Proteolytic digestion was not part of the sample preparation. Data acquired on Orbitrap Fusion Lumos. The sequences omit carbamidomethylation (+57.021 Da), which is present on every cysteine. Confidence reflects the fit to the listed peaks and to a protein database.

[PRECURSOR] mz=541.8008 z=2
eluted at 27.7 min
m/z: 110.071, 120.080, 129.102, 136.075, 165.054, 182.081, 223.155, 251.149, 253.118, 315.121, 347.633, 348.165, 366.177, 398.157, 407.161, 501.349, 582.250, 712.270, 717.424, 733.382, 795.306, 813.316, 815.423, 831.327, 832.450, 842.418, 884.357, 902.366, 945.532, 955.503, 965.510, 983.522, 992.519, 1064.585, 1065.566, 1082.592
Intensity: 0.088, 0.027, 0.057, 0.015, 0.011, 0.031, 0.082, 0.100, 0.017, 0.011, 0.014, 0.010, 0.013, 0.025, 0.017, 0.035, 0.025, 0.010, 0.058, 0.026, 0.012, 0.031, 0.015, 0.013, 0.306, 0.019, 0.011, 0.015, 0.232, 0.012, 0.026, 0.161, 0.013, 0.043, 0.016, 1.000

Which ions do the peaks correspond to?
ion	m/z
y4	501.349
y6	717.424
y7	832.450
y8	945.532
b2	251.149
b3	366.177
b5	582.250
b8	965.510
y7-NH3	815.423
b3-H2O	348.165
a2	223.155
parent	1082.592
Imm-H	110.071

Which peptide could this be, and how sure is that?
HLDTDVKRV - 99%